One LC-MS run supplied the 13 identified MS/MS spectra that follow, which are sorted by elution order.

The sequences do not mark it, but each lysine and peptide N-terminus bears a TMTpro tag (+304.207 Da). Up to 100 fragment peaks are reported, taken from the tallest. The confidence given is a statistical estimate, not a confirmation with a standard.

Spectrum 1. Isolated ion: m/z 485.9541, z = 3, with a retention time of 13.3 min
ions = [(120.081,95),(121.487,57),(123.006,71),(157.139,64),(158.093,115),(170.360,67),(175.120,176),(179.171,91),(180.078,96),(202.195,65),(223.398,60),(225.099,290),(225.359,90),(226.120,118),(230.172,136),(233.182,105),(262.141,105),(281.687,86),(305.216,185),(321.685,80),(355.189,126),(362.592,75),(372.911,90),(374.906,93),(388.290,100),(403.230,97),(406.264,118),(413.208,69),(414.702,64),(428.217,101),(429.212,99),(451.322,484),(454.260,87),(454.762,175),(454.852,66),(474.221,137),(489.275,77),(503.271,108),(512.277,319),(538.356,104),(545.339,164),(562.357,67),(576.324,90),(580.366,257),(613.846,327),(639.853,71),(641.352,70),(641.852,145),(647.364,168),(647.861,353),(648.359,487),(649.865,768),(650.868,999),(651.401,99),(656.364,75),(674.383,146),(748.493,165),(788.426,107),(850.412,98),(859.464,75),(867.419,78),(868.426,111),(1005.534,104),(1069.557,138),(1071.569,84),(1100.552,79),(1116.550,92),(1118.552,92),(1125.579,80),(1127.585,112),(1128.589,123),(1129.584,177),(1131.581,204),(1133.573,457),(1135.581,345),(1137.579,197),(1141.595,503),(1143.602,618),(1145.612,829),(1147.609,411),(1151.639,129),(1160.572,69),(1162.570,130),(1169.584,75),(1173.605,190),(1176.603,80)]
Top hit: TRENAEK
Assignment confidence: very likely, 90%
Annotation:
- y_1, 451.32
- y_2, 580.37
- y_3, 651.40
- b_1, 406.26
- b_2 2+, 281.69
- b_4 2+, 403.23
- b_6, 1005.53
- b_6 2+, 503.27
- y_2-H2O, 562.36
- b_2-NH3, 545.34
- b_3-NH3, 674.38
- b_4-NH3, 788.43
- b_5-NH3, 859.46
- intact tag, 305.22

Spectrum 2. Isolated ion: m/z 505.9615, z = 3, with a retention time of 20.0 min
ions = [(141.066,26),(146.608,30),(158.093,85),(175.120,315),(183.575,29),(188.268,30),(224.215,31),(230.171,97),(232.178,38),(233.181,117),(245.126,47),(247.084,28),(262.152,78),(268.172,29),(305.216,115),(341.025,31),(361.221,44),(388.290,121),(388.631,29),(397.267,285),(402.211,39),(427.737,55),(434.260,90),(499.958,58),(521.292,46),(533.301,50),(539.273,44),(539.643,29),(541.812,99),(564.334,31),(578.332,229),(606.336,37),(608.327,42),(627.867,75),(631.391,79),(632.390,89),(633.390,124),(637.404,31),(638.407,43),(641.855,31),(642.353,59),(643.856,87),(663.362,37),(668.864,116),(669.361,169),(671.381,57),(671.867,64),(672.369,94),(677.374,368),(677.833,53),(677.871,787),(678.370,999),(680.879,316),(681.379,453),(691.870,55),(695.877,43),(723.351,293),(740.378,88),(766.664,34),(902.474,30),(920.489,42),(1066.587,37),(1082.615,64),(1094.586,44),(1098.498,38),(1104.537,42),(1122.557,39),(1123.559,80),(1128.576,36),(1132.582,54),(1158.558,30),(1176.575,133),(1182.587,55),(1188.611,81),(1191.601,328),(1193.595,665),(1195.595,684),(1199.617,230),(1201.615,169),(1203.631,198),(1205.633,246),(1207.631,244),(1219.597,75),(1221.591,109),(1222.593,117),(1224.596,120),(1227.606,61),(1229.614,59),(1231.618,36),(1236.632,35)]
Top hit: ESSDKVSR
Assignment confidence: near certain, 99%
Annotation:
- y_1, 175.12
- y_2, 262.15
- y_3, 361.22
- y_4 2+, 397.27
- y_7, 1082.62
- y_7 2+, 541.81
- b_1, 434.26
- b_2, 521.29
- b_3, 608.33
- b_4, 723.35
- b_5 2+, 578.33
- b_6 2+, 627.87
- b_7 2+, 671.38
- y_1-NH3, 158.09
- y_2-NH3, 245.13
- y_7-NH3 2+, 533.30
- precursor-H2O 3+, 499.96
- intact tag, 305.22

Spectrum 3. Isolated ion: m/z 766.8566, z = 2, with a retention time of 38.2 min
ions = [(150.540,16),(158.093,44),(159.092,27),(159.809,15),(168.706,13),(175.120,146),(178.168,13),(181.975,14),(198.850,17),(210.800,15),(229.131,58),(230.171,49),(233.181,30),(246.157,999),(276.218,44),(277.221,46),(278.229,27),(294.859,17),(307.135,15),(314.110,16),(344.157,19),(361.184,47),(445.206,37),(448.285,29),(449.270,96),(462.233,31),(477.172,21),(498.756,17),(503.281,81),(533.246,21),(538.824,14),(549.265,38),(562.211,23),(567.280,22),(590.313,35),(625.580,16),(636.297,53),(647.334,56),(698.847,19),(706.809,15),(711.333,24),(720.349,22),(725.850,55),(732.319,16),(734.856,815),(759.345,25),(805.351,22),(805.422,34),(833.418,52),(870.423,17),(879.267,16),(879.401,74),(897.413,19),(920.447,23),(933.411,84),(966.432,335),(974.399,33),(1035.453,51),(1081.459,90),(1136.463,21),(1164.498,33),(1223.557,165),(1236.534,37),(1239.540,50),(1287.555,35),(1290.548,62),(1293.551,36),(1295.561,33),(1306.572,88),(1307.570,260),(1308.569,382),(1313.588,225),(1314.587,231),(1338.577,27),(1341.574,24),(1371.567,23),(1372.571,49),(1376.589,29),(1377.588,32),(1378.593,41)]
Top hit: M[+15.9949]DSGWSSTDAR
Assignment confidence: near certain, 99%
Annotation:
- y_1, 175.12
- y_2, 246.16
- y_3, 361.18
- y_4, 462.23
- y_5, 549.27
- y_6, 636.30
- y_8, 879.40
- y_9, 966.43
- y_10, 1081.46
- b_2, 567.28
- b_4, 711.33
- b_5, 897.41
- b_9, 1287.56
- y_1-NH3, 158.09
- y_2-NH3, 229.13
- y_3-NH3, 344.16
- y_4-NH3, 445.21
- y_7-NH3, 805.35
- b_2-CH4SO, 503.28
- b_3-CH4SO, 590.31
- b_4-CH4SO, 647.33
- b_5-CH4SO, 833.42
- b_6-CH4SO, 920.45
- b_9-CH4SO, 1223.56
- precursor-CH4SO 2+, 734.86
- W immonium, 159.09

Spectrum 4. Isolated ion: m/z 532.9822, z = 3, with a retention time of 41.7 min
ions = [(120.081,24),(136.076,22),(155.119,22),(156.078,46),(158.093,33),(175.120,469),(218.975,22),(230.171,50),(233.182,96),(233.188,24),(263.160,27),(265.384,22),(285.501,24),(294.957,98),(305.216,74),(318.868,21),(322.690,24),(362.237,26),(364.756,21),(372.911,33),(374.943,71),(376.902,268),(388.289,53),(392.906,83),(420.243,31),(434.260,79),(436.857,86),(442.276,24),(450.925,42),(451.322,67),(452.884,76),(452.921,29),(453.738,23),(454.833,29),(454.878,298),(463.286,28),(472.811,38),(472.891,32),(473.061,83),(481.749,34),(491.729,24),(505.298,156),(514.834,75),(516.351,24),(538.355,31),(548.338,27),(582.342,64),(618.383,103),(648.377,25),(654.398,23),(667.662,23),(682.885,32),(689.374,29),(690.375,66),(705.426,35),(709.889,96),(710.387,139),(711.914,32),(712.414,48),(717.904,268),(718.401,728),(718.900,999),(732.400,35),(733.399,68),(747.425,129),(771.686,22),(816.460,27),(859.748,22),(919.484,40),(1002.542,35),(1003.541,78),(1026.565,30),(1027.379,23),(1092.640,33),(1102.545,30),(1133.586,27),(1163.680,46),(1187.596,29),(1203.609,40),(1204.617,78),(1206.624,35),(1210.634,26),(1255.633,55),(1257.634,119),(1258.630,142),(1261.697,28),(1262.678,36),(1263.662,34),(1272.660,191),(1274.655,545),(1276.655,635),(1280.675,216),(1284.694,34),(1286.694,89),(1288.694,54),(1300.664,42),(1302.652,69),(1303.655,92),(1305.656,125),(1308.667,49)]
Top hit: EALEQKDR
Assignment confidence: very likely, 90%
Annotation:
- y_1, 175.12
- y_6, 1092.64
- y_7, 1163.68
- y_7 2+, 582.34
- b_1, 434.26
- b_2, 505.30
- b_3, 618.38
- b_4, 747.43
- b_6 2+, 654.40
- b_7 2+, 711.91
- y_1-NH3, 158.09
- y_3-NH3, 705.43
- intact tag, 305.22
- b_7 2+ M+1, 712.41

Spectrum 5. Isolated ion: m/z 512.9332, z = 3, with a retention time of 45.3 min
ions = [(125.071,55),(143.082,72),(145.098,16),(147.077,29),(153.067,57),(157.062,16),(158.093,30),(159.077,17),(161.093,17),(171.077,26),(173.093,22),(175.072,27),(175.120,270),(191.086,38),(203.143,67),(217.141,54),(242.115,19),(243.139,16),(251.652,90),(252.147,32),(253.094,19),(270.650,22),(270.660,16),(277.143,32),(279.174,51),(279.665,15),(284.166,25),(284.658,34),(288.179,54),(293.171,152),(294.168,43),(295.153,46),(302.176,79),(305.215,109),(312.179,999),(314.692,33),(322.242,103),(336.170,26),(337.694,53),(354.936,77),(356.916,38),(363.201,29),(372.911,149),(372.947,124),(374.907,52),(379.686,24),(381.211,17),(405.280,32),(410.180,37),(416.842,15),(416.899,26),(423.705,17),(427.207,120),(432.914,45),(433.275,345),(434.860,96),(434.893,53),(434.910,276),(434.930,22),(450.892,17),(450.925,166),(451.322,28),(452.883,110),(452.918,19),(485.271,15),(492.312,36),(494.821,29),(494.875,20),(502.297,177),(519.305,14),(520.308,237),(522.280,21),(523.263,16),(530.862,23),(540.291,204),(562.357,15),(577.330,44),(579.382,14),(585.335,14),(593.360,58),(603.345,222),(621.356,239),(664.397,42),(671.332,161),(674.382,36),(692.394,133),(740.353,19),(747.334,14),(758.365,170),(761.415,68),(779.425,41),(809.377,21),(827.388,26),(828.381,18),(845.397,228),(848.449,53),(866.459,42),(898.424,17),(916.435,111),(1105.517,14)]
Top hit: QSTASSMLDHR
Assignment confidence: near certain, 99%
Annotation:
- y_1, 175.12
- y_2, 312.18
- y_3, 427.21
- y_4, 540.29
- y_4 2+, 270.65
- y_5, 671.33
- y_5 2+, 336.17
- y_6, 758.37
- y_6 2+, 379.69
- y_7, 845.40
- y_8, 916.44
- b_1, 433.28
- b_2, 520.31
- b_3, 621.36
- b_4, 692.39
- b_5, 779.43
- b_6, 866.46
- y_1-NH3, 158.09
- y_2-H2O, 294.17
- y_2-NH3, 295.15
- y_3-NH3, 410.18
- y_4-H2O, 522.28
- y_4-NH3, 523.26
- y_6-H2O, 740.35
- y_7-H2O, 827.39
- y_8-H2O, 898.42
- b_2-H2O, 502.30
- b_3-H2O, 603.35
- b_4-H2O, 674.38
- b_5-H2O, 761.42
- b_6-H2O, 848.45
- a_1, 405.28
- a_2, 492.31
- a_3, 593.36
- a_4, 664.40
- internal TA-CO, 145.10
- internal SS-CO, 147.08
- internal SS-H2O, 157.06
- internal AS, 159.08
- internal TA, 173.09
- internal SS, 175.07
- internal DH, 253.09
- intact tag, 305.22

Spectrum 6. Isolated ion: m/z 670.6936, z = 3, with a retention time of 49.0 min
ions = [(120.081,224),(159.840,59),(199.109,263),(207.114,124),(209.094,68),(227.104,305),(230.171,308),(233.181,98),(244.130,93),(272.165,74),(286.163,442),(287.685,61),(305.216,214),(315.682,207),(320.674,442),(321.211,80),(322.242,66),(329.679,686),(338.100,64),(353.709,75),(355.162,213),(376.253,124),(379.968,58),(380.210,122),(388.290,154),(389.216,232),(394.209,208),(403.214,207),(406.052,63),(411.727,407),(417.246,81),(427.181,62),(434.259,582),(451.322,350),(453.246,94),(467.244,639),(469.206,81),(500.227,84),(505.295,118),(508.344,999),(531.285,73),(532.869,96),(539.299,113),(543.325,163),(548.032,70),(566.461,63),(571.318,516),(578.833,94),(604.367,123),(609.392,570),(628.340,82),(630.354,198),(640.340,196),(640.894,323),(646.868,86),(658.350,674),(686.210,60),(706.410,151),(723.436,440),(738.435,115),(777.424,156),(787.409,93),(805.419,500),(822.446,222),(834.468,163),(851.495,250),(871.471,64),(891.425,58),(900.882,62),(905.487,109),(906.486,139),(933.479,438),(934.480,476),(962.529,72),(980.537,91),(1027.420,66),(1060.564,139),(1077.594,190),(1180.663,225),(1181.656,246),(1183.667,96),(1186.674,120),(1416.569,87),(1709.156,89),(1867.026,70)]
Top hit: EHSFQPEQNTGK
Assignment confidence: near certain, 99%
Annotation:
- y_1, 451.32
- y_2, 508.34
- y_3, 609.39
- y_4, 723.44
- y_5, 851.50
- y_6, 980.54
- y_7, 1077.59
- y_7 2+, 539.30
- b_1, 434.26
- b_2, 571.32
- b_2 2+, 286.16
- b_3, 658.35
- b_3 2+, 329.68
- b_4, 805.42
- b_4 2+, 403.21
- b_5, 933.48
- b_5 2+, 467.24
- y_4-NH3, 706.41
- y_4-NH3 2+, 353.71
- y_5-NH3, 834.47
- y_5-H2O 2+, 417.25
- y_6-H2O, 962.53
- y_7-NH3, 1060.56
- b_3-H2O, 640.34
- b_3-H2O 2+, 320.67
- b_4-H2O, 787.41
- b_4-H2O 2+, 394.21
- a_2, 543.33
- a_3, 630.35
- a_4, 777.42
- a_5, 905.49
- internal PE-CO, 199.11
- internal PE-H2O, 209.09
- internal PE, 227.10
- internal QPE, 355.16
- internal PEQN, 469.21
- internal HSFQ, 500.23
- F immonium, 120.08
- intact tag, 305.22
- b_5 M+1, 934.48

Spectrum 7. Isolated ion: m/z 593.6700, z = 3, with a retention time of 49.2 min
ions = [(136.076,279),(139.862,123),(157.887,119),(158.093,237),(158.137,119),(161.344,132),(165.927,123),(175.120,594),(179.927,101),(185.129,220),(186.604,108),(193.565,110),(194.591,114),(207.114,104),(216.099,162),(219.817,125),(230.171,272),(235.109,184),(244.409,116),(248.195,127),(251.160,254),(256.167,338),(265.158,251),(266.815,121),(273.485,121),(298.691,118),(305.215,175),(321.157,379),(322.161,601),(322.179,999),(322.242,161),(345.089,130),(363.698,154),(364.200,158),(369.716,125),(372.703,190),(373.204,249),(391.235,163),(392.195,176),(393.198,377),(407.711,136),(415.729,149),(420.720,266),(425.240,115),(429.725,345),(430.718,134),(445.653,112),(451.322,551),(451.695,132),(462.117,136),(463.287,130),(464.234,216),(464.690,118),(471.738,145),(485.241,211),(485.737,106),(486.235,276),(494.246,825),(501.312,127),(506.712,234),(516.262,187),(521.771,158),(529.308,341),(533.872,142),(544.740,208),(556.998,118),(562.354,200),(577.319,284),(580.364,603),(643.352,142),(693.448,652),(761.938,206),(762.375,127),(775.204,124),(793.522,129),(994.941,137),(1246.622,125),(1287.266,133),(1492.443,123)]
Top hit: SHNTNEVLEK
Assignment confidence: near certain, 99%
Annotation:
- y_1, 451.32
- y_2, 580.36
- y_3, 693.45
- b_2, 529.31
- b_2 2+, 265.16
- b_3, 643.35
- b_3 2+, 322.18
- b_4 2+, 372.70
- b_5 2+, 429.73
- b_6 2+, 494.25
- y_2-H2O, 562.35
- b_4-H2O 2+, 363.70
- b_5-H2O 2+, 420.72
- b_6-H2O 2+, 485.24
- b_6-NH3 2+, 485.74
- a_2, 501.31
- intact tag, 305.22

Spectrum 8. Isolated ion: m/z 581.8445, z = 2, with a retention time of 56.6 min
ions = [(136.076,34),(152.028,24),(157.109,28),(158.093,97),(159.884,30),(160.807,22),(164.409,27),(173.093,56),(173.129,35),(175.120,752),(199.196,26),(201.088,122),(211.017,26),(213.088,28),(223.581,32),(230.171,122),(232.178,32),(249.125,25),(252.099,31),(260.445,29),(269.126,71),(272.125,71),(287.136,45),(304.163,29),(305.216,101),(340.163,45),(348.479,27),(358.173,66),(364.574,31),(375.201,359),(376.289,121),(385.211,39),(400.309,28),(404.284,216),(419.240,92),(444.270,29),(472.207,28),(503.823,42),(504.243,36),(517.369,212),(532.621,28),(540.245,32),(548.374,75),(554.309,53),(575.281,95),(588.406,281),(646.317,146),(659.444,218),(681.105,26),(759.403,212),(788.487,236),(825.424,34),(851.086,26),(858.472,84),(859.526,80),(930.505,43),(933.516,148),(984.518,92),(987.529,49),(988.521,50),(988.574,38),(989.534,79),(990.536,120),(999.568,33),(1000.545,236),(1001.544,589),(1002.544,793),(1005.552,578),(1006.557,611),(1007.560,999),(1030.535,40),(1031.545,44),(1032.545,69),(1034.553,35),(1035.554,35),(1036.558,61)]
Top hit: VLAAEAER
Assignment confidence: near certain, 99%
Annotation:
- y_1, 175.12
- y_2, 304.16
- y_3, 375.20
- y_4, 504.24
- y_5, 575.28
- y_6, 646.32
- y_7, 759.40
- b_1, 404.28
- b_2, 517.37
- b_3, 588.41
- b_4, 659.44
- b_5, 788.49
- b_6, 859.53
- b_7, 988.57
- y_1-H2O, 157.11
- y_1-NH3, 158.09
- y_2-NH3, 287.14
- y_3-NH3, 358.17
- a_1, 376.29
- internal AAE, 272.13
- internal LAAE, 385.21
- intact tag, 305.22

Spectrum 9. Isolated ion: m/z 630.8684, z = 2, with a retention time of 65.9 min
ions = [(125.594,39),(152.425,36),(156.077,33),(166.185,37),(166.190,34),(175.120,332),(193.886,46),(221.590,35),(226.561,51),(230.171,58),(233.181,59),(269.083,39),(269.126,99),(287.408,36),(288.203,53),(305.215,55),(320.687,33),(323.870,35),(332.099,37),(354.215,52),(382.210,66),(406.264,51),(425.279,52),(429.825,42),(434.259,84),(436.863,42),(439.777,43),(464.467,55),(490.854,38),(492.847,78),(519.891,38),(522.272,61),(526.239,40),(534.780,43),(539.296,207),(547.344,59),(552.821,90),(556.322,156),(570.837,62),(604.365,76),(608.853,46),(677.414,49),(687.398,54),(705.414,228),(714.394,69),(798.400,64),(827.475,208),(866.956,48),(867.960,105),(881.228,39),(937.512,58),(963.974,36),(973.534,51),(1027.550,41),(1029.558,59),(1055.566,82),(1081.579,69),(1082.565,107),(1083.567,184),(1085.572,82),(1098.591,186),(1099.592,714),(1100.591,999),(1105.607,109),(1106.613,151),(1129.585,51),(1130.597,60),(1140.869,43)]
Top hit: ELGTPGNLR
Assignment confidence: near certain, 99%
Annotation:
- y_1, 175.12
- y_2, 288.20
- y_5, 556.32
- y_7, 714.39
- y_8, 827.48
- b_1, 434.26
- b_2, 547.34
- b_3, 604.37
- b_4, 705.41
- b_7, 973.53
- y_5-NH3, 539.30
- b_4-H2O, 687.40
- a_1, 406.26
- a_4, 677.41
- internal PGN, 269.13
- internal PGNL, 382.21
- intact tag, 305.22

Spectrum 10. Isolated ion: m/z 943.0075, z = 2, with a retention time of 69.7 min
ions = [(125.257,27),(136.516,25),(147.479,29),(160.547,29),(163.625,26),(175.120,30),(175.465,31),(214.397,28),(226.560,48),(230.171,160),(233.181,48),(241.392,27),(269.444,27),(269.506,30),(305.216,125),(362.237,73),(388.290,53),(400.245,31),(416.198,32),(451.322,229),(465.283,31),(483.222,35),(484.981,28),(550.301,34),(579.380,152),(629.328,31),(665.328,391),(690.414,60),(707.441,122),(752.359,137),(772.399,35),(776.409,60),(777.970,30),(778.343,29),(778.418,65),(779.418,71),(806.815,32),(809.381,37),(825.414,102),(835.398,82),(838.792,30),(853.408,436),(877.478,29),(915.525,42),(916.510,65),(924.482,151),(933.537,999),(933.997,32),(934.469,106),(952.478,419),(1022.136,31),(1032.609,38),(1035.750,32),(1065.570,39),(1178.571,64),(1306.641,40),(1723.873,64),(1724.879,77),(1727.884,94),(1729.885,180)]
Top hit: GMGDSTVPEQQK
Assignment confidence: near certain, 99%
Annotation:
- y_1, 451.32
- y_2, 579.38
- y_3, 707.44
- y_5, 933.54
- y_6, 1032.61
- b_1, 362.24
- b_3, 550.30
- b_4, 665.33
- b_5, 752.36
- b_6, 853.41
- b_7, 952.48
- b_9, 1178.57
- b_10, 1306.64
- y_3-NH3, 690.41
- y_5-H2O, 915.53
- y_5-NH3, 916.51
- b_6-H2O, 835.40
- b_7-H2O, 934.47
- a_2, 465.28
- a_6, 825.41
- a_7, 924.48
- precursor-H2O 2+, 934.00
- internal PEQQ, 483.22
- intact tag, 305.22

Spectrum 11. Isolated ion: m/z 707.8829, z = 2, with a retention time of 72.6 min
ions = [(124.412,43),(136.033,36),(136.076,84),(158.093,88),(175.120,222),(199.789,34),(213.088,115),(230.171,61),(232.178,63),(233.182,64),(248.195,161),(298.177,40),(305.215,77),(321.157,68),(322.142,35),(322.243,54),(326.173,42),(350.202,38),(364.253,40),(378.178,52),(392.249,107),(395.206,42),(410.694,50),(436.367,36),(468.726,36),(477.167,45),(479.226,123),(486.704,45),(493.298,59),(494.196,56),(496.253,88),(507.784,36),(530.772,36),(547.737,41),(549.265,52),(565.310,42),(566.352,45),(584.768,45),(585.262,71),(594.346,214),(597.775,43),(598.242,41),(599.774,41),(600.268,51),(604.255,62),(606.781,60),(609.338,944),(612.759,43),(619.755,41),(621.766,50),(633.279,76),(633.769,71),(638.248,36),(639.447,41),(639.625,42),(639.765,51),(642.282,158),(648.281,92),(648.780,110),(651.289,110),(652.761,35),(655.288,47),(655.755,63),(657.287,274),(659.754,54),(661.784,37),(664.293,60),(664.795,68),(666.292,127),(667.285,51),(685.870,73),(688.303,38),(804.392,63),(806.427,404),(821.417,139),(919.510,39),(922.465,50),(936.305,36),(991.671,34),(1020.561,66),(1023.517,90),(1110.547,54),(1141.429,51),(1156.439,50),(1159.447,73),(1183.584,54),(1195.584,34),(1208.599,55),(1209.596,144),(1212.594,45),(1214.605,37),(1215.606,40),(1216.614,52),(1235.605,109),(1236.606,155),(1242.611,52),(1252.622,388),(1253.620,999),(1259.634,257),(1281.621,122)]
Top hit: STTPDITGYR
Assignment confidence: near certain, 99%
Annotation:
- y_1, 175.12
- y_3, 395.21
- y_4, 496.25
- y_5, 609.34
- y_7, 821.42
- y_8, 922.47
- y_9, 1023.52
- b_1, 392.25
- b_2, 493.30
- b_3, 594.35
- b_5, 806.43
- b_6, 919.51
- b_7, 1020.56
- y_1-NH3, 158.09
- y_2-NH3, 321.16
- y_3-NH3, 378.18
- y_4-NH3, 479.23
- y_7-NH3, 804.39
- a_1, 364.25
- a_3, 566.35
- internal TGY, 322.14
- internal PDI, 326.17
- Y immonium, 136.08
- intact tag, 305.22

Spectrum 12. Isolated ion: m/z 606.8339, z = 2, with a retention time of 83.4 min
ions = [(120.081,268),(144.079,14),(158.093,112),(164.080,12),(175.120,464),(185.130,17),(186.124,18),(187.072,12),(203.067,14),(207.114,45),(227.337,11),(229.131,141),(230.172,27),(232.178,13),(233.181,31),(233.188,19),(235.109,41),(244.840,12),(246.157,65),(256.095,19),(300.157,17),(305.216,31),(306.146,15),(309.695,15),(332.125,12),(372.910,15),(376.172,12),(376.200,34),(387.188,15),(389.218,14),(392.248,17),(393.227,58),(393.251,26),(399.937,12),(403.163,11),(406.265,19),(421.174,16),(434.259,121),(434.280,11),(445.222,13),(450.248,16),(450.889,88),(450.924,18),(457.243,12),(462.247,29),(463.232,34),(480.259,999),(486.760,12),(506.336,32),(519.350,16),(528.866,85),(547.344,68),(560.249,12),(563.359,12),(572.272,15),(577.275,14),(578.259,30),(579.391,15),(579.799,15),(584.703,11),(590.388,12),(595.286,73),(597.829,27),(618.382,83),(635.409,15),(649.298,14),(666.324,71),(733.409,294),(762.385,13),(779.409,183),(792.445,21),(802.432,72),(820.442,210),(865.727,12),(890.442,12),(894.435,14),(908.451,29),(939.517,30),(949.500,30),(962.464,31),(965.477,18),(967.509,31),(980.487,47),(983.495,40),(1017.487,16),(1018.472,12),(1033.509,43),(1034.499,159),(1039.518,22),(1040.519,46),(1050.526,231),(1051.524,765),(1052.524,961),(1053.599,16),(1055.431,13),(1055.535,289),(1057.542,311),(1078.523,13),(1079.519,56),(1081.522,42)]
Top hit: ELADSFAR
Assignment confidence: near certain, 99%
Annotation:
- y_1, 175.12
- y_2, 246.16
- y_3, 393.23
- y_4, 480.26
- y_5, 595.29
- y_6, 666.32
- y_7, 779.41
- b_1, 434.26
- b_2, 547.34
- b_3, 618.38
- b_4, 733.41
- b_5, 820.44
- b_6, 967.51
- y_1-NH3, 158.09
- y_2-NH3, 229.13
- y_3-NH3, 376.20
- y_4-H2O, 462.25
- y_4-NH3, 463.23
- y_5-H2O, 577.28
- y_5-NH3, 578.26
- y_6-NH3, 649.30
- y_7-NH3, 762.39
- b_5-H2O, 802.43
- b_6-H2O, 949.50
- a_1, 406.27
- a_2, 519.35
- a_3, 590.39
- a_5, 792.45
- a_6, 939.52
- precursor-H2O 2+, 597.83
- internal LA, 185.13
- internal AD, 187.07
- internal DS, 203.07
- internal SF-CO, 207.11
- internal SF, 235.11
- internal LAD, 300.16
- internal SFA, 306.15
- internal LADS, 387.19
- internal ADSF, 421.17
- F immonium, 120.08
- intact tag, 305.22

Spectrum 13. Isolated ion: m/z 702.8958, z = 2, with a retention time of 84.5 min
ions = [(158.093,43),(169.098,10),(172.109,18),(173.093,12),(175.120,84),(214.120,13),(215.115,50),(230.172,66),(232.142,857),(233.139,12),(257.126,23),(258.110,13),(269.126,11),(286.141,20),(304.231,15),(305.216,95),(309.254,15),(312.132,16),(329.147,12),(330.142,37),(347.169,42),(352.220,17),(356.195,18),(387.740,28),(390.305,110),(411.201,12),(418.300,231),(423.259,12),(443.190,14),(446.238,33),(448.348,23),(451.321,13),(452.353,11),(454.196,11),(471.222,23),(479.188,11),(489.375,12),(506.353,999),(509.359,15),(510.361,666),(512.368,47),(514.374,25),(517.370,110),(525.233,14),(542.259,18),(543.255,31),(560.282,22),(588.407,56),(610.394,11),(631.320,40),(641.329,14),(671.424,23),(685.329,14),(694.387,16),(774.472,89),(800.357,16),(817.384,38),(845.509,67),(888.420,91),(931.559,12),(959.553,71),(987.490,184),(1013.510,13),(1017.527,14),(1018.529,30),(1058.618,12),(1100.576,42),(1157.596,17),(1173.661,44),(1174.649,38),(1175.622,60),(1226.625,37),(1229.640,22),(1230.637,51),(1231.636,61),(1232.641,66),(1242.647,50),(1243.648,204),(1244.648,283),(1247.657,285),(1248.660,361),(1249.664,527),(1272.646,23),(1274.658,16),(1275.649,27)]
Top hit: IVADAANVDGR
Assignment confidence: near certain, 99%
Annotation:
- y_1, 175.12
- y_2, 232.14
- y_3, 347.17
- y_4, 446.24
- y_5, 560.28
- y_6, 631.32
- y_8, 817.38
- y_9, 888.42
- y_10, 987.49
- b_1, 418.30
- b_2, 517.37
- b_3, 588.41
- b_5, 774.47
- b_6, 845.51
- b_7, 959.55
- b_8, 1058.62
- y_1-NH3, 158.09
- y_2-NH3, 215.12
- y_3-NH3, 330.14
- y_5-NH3, 543.26
- y_7-NH3, 685.33
- y_8-NH3, 800.36
- a_1, 390.31
- a_2, 489.38
- a_7, 931.56
- precursor-NH3 2+, 694.39
- internal AAN, 257.13
- internal ADA, 258.11
- internal VAD, 286.14
- internal NVD, 329.15
- internal AANV, 356.20
- intact tag, 305.22

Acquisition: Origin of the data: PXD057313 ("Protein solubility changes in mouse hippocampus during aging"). The sample analysed here came from Mus musculus. Hippocampal tissue fractions run on short gels, in-gel trypsin digestion, TMT18-plex labelling, pooled, basic pH RP fractionation, nano C18 90 min gradient LC-MS/MS on Orbitrap Exploris 480, data-dependent HCD. Sample conditions: run type: fraction series; material: hippocampus; fraction: 34. The digestion used trypsin. The instrument in this experiment was Orbitrap Exploris 480; ions were fragmented by HCD.